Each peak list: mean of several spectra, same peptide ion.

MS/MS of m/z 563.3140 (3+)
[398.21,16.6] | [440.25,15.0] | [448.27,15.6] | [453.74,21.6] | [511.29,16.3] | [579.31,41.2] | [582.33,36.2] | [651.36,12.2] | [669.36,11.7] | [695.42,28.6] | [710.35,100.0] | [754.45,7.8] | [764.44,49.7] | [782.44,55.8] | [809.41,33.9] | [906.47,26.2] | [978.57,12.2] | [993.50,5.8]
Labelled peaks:
448.27	y4
579.31	y5
710.35	y6
809.41	y7
906.47	y8
453.74	y8++
993.50	y9
398.21	b3
511.29	b4
582.33	b5
695.42	b6
782.44	b7
440.25	b8++
978.57	b9
764.44	b7-H2O
754.45	a7
Ranking:
  LFHLALSPVMMSTLK (confidence 99%)
Modifications: none; Molecular formula: C78H130N18O19S2; Calculated monoisotopic mass: 1686.9201 Da; Stretches of unproven order: L1-H3, S12-K15

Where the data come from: The sample originates from Zea mays. The spectra were recorded with CID fragmentation.